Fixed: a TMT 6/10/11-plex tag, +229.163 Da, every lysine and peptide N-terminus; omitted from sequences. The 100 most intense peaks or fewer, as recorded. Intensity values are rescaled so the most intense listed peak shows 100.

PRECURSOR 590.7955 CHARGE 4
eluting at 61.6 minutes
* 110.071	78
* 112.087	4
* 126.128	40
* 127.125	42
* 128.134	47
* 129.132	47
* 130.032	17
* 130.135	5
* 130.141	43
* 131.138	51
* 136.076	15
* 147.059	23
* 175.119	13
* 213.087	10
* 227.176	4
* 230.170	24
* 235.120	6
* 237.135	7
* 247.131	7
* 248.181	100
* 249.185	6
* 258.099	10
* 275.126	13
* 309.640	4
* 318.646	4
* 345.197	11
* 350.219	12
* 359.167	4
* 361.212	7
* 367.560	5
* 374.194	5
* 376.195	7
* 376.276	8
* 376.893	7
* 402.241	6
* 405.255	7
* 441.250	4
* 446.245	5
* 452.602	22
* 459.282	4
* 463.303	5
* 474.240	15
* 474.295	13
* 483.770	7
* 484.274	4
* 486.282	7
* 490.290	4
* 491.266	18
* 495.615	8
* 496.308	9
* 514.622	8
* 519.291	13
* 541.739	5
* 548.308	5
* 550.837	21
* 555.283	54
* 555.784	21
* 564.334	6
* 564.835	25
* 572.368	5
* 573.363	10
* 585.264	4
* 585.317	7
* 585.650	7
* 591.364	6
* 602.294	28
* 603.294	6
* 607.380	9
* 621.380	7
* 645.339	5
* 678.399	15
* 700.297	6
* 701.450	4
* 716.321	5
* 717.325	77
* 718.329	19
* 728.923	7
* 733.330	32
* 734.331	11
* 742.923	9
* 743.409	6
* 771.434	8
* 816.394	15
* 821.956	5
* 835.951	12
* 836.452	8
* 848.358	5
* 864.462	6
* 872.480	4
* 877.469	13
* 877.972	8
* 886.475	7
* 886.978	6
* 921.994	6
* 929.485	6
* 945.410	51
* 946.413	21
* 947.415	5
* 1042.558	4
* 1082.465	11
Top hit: DEQDVLLVHHPDMPENSR - high
Molecular formula: C97[13C]4H159N28[15N]O34S
Theoretical neutral mass: 2359.1429 Da
Error: +4.2 ppm
Intensity explained: 52%
Bond coverage: 13 of 17
Species: Homo sapiens
Measured neutral mass: 2359.153 Da
Residues the ladder does not order: V8-H9, M13-E15, N16-S17
Ion assignments:
| m/z | ion |
|---|---|
| 110.071 | immonium H |
| 717.325 | b4 |
| 131.138 | reporter ion |
| 945.410 | y8 |
| 129.132 | reporter ion |
| 128.134 | reporter ion |
| 130.141 | reporter ion |
| 127.125 | reporter ion |
| 126.128 | reporter ion |
| 733.330 | y6 |
| 602.294 | b3 |
| 230.170 | intact tag |
| 946.413 | y8 isotope |
| 718.329 | b4 isotope |
| 816.394 | b5 |
| 474.240 | b2 |
| 175.119 | y1 |
| 350.219 | LVH internal |
| 345.197 | b1 |
| 734.331 | y6 isotope |
| 1082.465 | y9 |
| 376.195 | y3 |
| 603.294 | b3 isotope |
| 929.485 | b6 |
| 700.297 | b4-NH3 |
| 848.358 | y7 |
| 130.135 | reporter ion |
| 541.739 | y9 2+ |
| 463.303 | LLVH internal |
| 374.194 | VHH internal |
| 446.245 | a2 |
| 947.415 | y8 2nd isotope |
| 1042.558 | b7 |
| 112.087 | immonium R-NH3 |
| 359.167 | y3-NH3 |

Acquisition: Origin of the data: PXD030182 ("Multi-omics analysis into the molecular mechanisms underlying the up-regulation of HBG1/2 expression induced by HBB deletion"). The sample originates from Homo sapiens. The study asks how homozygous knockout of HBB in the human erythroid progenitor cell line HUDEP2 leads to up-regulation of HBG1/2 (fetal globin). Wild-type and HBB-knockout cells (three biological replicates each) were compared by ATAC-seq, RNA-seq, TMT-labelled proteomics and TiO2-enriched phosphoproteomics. Conditions of this sample: strain: HUDEP2; material: cells; mixed conditions: wild type and HBB knockout. The digesting enzyme was trypsin. How were the spectra acquired? On LTQ Orbitrap, using HCD.